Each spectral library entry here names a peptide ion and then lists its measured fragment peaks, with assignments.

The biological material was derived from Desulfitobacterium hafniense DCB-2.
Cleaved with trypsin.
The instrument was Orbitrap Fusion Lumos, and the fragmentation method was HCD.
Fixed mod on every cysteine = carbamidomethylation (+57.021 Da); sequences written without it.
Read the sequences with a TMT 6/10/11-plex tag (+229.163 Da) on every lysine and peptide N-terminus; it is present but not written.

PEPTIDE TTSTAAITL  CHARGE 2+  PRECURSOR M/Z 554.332
[
[132.103]=8 y1
[157.135]=2
[169.135]=2
[187.146]=9
[197.130]=2
[215.141]=11 y2-18
[230.173]=6 intact tag
[233.152]=26 y2
[243.136]=1
[286.179]=2 internal AIT
[292.669]=6
[301.674]=2
[303.226]=2 a1
[328.226]=1 y3-18
[331.221]=6 b1
[337.193]=7
[343.258]=1
[388.244]=1
[404.275]=1 a2
[432.270]=6 b2
[488.784]=1
[491.308]=2 a3
[501.292]=3 b3-18
[506.323]=1
[519.303]=10 b3
[576.325]=4
[584.330]=1
[592.357]=7 a4
[602.341]=21 b4-18
[619.367]=2
[620.351]=39 b4
[634.382]=2
[647.363]=5
[663.394]=14 a5
[673.379]=11 b5-18
[690.403]=1
[691.389]=96 b5
[718.400]=1
[734.432]=13 a6
[744.417]=2 b6-18
[762.427]=100 b6
[776.495]=1
[804.489]=1
[847.517]=4 a7
[861.511]=4
[875.512]=8 b7
[958.549]=2 b8-18
]
Match probability: 0.99

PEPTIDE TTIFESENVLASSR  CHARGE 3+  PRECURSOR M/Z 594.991
[
[102.056]=14 Imm-E
[120.082]=54 Imm-F
[136.077]=10
[158.094]=7 y1-17
[173.072]=9
[173.151]=7
[175.120]=16 y1
[178.253]=16
[199.073]=10
[226.084]=7
[230.172]=100 intact tag
[244.095]=11
[315.262]=14
[331.221]=17 b1
[338.185]=28
[343.257]=24
[349.186]=10 y3
[376.279]=74
[420.224]=31 y4
[430.290]=22
[432.270]=23 b2
[433.301]=13
[447.317]=55
[472.301]=13
[489.364]=12
[501.328]=29
[517.359]=9 a3
[527.344]=7 b3-18
[529.360]=13
[531.359]=9
[533.309]=57 y5
[534.350]=16
[545.355]=49 b3
[586.387]=11
[602.376]=11
[630.372]=79
[632.378]=12 y6
[642.407]=7
[642.445]=12
[649.393]=8
[692.424]=30 b4
[699.430]=8
[700.431]=9
[716.494]=7
[717.496]=10
[720.430]=11
[723.868]=8
[729.441]=22
[746.421]=17 y7
[803.469]=8
[813.515]=8
[821.468]=26 b5
[845.536]=7
[846.536]=20
[890.490]=11 b6-18
[908.500]=8 b6
[959.621]=10
[962.497]=7 y9
[972.529]=12
[1030.659]=37
[1031.659]=48
[1034.665]=26
[1037.544]=9 b7
[1152.591]=7
]
Match probability: 0.99